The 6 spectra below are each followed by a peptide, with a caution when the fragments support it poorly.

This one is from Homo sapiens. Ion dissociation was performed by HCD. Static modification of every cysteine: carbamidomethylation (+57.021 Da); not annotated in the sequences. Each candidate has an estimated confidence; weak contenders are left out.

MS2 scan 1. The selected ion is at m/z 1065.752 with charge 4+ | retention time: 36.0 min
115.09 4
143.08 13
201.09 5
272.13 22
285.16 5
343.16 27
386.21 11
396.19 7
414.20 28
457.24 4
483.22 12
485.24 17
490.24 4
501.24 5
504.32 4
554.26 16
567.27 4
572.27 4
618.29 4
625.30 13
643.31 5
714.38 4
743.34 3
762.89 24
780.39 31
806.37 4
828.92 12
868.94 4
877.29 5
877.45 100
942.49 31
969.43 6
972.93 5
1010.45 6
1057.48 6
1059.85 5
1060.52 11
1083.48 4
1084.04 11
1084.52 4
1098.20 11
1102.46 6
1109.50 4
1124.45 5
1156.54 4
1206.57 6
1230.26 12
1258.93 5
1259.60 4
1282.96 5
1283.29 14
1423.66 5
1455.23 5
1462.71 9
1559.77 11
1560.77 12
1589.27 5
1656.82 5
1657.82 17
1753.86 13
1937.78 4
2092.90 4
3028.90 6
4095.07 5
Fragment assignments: 115.09 [a2] | 143.08 [b2] | 201.09 [AE internal] | 272.13 [b3] | 343.16 [b4] | 386.21 [a5] | 396.19 [b5-H2O] | 414.20 [b5] | 457.24 [a6] | 485.24 [b6] | 504.32 [y4] | 554.26 [b7-H2O] | 572.27 [b7] | 618.29 [PPPYY internal] | 625.30 [b8-H2O] | 643.31 [b8] | 780.39 [y13^2+] | 806.37 [b9] | 828.92 [y14^2+] | 868.94 [y15-NH3^2+] | 877.45 [y15^2+] | 942.49 [y8] | 969.43 [b10] | 972.93 [b19-H2O^2+] | 1059.85 [y28^3+] | 1083.48 [b11] | 1084.04 [y19^2+] | 1206.57 [y31^3+] | 1230.26 [y32^3+] | 1462.71 [y12] | 1559.77 [y13] | 1560.77 [y13 M+1] | 1589.27 [y28^2+] | 1656.82 [y14] | 1753.86 [y15]
Best hit: AAEAAASAYYNPGNPHN(deam)VYMPTSQPPPPPYYPPEDKKTQ - 0.30; alternatively AAEAAASAYYNPGN(deam)PHNVYMPTSQPPPPPYYPPEDKKTQ - 0.30; alternatively AAEAAASAYYNPGNPHNVYMPTSQPPPPPYYPPEDKKTQ with an M+1 precursor - 0.15; alternatively AAEAAASAYYNPGNPHNVYMPTSQ(deam)PPPPPYYPPEDKKTQ - 0.10

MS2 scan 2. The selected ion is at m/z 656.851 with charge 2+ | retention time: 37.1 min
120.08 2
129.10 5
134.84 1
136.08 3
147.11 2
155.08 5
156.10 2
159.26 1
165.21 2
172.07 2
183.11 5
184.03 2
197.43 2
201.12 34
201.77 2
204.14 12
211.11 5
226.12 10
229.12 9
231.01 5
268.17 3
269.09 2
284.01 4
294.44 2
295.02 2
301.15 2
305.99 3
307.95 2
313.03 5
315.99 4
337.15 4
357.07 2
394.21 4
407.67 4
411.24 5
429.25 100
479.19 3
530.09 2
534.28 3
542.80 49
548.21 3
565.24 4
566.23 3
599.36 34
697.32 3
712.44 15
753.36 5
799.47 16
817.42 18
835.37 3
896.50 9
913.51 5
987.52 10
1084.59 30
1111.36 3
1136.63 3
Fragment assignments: 129.10 [y1-H2O] | 147.11 [y1] | 172.07 [GN internal] | 201.12 [a2] | 204.14 [y2] | 211.11 [b2-H2O] | 226.12 [PQ internal] | 229.12 [b2] | 268.17 [GLP internal] | 411.24 [y4-H2O] | 429.25 [y4] | 534.28 [y11-NH3^2+] | 542.80 [y11^2+] | 599.36 [y6] | 697.32 [b7-NH3] | 712.44 [y7] | 753.36 [b8-H2O] | 799.47 [y8] | 896.50 [y9-NH3] | 913.51 [y9] | 1084.59 [y11]
Best hit: EVGNNSLGLPQGK - 0.99
Matched intensity: 74%

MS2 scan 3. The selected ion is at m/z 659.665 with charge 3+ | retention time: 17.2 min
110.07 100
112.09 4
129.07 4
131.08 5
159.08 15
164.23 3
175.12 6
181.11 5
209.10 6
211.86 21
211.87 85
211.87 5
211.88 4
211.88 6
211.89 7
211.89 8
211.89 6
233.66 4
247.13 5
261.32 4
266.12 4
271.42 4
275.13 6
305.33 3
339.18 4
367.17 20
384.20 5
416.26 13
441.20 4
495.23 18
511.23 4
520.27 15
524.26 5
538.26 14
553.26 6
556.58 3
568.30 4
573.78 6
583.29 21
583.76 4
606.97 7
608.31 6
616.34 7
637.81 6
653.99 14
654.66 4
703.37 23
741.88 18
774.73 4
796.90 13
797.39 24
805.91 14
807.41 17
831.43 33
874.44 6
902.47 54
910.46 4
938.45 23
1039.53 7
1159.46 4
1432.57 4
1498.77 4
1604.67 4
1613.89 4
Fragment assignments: 110.07 [immonium H] | 112.09 [immonium R-NH3] | 131.08 [a2] | 159.08 [b2] | 175.12 [y1] | 181.11 [AH-CO internal] | 209.10 [AH internal] | 266.12 [HQ internal] | 339.18 [a4] | 367.17 [b4] | 416.26 [y3] | 495.23 [b5] | 520.27 [y9^2+] | 538.26 [b10^2+] | 573.78 [b11^2+] | 583.29 [y15^3+] | 606.97 [y16^3+] | 608.31 [b6] | 616.34 [y5] | 637.81 [b12^2+] | 653.99 [p-NH3^3+] | 703.37 [y6] | 741.88 [y13^2+] | 796.90 [y14-H2O^2+] | 797.39 [y14-NH3^2+] | 805.91 [y14^2+] | 807.41 [b8] | 831.43 [y7] | 874.44 [y15^2+] | 902.47 [y8] | 910.46 [a9] | 938.45 [b9] | 1039.53 [y9]
Best hit: SAAHQLQAMHAQSAELQR - 0.99
Matched intensity: 69%

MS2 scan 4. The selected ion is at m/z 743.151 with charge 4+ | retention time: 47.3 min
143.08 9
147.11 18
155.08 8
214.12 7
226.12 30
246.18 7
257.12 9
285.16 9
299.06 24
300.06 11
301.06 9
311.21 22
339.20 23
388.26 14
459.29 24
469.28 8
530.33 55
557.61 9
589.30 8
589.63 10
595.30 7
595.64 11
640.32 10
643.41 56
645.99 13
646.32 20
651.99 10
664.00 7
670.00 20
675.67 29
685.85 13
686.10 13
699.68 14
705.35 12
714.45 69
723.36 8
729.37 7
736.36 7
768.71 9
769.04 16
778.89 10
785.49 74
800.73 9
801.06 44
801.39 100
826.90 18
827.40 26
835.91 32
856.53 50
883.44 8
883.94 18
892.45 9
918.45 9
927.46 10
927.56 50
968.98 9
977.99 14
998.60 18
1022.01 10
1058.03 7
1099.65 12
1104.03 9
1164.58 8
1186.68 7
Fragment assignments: 143.08 [AA internal] | 147.11 [y1] | 214.12 [AAA internal] | 246.18 [y2] | 285.16 [AAAA internal] | 388.26 [y4] | 459.29 [y5] | 530.33 [y6] | 643.41 [y7] | 714.45 [y8] | 785.49 [y9] | 856.53 [y10] | 927.56 [y11] | 977.99 [b18-NH3^2+] | 998.60 [y12] | 1099.65 [y13] | 1186.68 [y14]
Best hit: GERKTKVERDIGEGN(deam)LSTAAAAALAAAAVK - 0.65; alternatively GERKTKVERDIGEGNLSTAAAAALAAAAVK with an M+1 precursor - 0.20
Either deamidation, or the instrument picked a heavier isotope.

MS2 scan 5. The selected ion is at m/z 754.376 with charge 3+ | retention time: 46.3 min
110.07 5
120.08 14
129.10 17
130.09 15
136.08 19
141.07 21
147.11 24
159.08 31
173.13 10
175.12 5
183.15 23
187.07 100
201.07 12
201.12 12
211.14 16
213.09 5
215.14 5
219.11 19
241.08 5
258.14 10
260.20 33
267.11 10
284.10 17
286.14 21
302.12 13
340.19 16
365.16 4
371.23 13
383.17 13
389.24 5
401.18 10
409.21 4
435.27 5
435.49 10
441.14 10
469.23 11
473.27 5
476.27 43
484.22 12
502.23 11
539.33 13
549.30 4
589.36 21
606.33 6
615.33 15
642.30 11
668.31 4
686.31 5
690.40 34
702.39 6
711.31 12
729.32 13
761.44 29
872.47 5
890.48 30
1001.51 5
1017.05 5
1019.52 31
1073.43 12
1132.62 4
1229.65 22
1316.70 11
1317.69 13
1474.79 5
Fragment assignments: 129.10 [y1-H2O] | 130.09 [y1-NH3] | 147.11 [y1] | 201.12 [a2] | 260.20 [y2] | 340.19 [PLE internal] | 371.23 [y3-H2O] | 389.24 [y3] | 469.23 [PLEE internal] | 476.27 [y4] | 589.36 [y5] | 606.33 [y11-H2O^2+] | 615.33 [y11^2+] | 668.31 [b6-H2O] | 686.31 [b6] | 690.40 [y6] | 761.44 [y7] | 872.47 [y8-H2O] | 890.48 [y8] | 1001.51 [y9-H2O] | 1019.52 [y9] | 1132.62 [y10] | 1229.65 [y11] | 1316.70 [y12]
Best hit: EVPCTVTSASPLEEATLSELK - 0.99
Matched intensity: 43%

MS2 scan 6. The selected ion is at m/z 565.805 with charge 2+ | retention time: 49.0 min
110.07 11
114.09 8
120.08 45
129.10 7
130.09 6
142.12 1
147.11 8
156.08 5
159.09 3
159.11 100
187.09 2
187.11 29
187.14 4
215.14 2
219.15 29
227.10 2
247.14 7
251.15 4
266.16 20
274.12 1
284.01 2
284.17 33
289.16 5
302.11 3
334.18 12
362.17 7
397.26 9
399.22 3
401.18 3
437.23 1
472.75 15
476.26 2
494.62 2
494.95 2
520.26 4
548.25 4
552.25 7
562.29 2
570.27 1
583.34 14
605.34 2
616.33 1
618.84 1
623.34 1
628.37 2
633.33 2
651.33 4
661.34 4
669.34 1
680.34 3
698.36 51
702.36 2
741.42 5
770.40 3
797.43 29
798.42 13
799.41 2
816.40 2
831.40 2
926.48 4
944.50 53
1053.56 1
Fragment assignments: 110.07 [immonium H] | 120.08 [immonium F] | 129.10 [y1-H2O] | 130.09 [y1-NH3] | 147.11 [y1] | 159.09 [immonium W] | 159.11 [a2] | 187.11 [b2] | 219.15 [VF-CO internal] | 247.14 [VF internal] | 251.15 [IH internal] | 266.16 [y2-H2O] | 274.12 [DW-CO internal] | 284.17 [y2] | 302.11 [DW internal] | 334.18 [b3] | 362.17 [FVD internal] | 397.26 [y3] | 399.22 [y6^2+] | 401.18 [VDW internal] | 472.75 [y7^2+] | 548.25 [FVDW internal] | 552.25 [DWIH internal] | 583.34 [y4] | 698.36 [y5] | 797.43 [y6] | 926.48 [y7-H2O] | 944.50 [y7]
Best hit: SVFVDWIHK - 0.99
Matched intensity: 85%